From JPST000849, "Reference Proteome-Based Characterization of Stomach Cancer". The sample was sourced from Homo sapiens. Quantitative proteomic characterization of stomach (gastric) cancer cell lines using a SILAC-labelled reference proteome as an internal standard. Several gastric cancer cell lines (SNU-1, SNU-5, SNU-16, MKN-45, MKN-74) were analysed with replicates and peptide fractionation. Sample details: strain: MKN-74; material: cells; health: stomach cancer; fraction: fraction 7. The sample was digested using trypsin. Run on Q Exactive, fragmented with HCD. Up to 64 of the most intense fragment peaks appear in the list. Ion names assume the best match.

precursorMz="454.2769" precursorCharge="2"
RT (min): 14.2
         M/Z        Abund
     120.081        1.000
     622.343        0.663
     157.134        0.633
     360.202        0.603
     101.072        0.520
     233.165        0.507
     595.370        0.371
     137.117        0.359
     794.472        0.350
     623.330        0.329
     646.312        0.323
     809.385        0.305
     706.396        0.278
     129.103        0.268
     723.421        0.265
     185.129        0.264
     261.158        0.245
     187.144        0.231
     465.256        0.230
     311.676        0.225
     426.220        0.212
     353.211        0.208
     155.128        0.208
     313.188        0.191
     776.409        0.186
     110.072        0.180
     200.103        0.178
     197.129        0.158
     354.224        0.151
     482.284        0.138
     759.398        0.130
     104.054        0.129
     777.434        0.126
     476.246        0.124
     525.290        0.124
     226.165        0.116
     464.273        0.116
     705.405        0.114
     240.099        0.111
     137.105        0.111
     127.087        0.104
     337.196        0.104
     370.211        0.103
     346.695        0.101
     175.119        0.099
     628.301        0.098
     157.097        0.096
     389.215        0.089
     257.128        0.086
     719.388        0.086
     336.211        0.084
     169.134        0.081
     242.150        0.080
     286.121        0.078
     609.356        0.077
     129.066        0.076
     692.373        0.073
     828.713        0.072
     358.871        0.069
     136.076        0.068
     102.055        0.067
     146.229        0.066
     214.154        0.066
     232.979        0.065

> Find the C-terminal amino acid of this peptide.
The residue is lysine (K).

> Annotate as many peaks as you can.
mz,ion
155.128,y1
226.165,y2
354.224,y3
482.284,y4
595.370,y5
723.421,y6
794.472,y7
185.129,b2
313.188,b3
137.117,y1-H2O
336.211,y3-H2O
337.196,y3-NH3
464.273,y4-H2O
465.256,y4-NH3
706.396,y6-NH3
777.434,y7-NH3
157.134,a2
370.211,internal-QIQ
101.072,Q immonium

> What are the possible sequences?
LAQIQQAK[+8.0142] (99%)